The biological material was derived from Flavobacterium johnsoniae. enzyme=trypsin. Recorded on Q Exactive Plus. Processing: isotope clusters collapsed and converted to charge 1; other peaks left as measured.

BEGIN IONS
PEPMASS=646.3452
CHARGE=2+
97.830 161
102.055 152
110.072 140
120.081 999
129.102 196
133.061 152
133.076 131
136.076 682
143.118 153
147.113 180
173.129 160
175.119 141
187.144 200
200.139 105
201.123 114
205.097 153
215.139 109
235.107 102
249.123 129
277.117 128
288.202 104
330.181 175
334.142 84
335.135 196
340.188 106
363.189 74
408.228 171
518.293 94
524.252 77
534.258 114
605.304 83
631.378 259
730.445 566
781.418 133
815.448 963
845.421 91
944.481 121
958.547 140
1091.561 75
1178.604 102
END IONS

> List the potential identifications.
{"FGEDIVITEIR": "95%"}

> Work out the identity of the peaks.
120.08 = imm(F), 730.45 = y6, 631.38 = y5, 205.10 = b2, 102.06 = imm(E), 175.12 = y1, 958.55 = y8, 288.20 = y2, 518.29 = y4, 334.14 = b3